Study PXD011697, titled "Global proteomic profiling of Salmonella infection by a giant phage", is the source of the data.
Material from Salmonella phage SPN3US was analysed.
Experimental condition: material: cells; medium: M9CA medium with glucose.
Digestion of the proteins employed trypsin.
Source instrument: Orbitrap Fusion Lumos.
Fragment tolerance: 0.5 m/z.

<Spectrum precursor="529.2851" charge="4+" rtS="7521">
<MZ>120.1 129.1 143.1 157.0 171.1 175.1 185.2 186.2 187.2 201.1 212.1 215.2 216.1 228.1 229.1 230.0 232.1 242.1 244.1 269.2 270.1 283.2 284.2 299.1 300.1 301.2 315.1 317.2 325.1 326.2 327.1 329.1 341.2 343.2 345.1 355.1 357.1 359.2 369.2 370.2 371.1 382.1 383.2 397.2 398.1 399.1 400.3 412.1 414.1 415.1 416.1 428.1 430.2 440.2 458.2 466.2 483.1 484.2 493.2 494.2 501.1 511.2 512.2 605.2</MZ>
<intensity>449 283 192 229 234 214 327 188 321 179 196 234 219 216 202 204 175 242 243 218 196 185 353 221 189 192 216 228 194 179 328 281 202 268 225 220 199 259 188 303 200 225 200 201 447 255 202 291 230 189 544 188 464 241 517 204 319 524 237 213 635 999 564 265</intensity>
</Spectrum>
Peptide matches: {"AVLLGGDILDTQSM(+15.99)PVELAR": "90%"}
Theoretical neutral mass: 2113.1089 Da
Explained intensity: 16%
Bond coverage: 7 of 19
Order not fixed by the main ion series: A1-V2, D7-D10, T11-E17, L18-A19
Peak identities: 511.2 [b6], 484.2 [b10++], 284.2 [b3], 359.2 [y3], 171.1 [b2], 175.1 [y1], 397.2 [b4]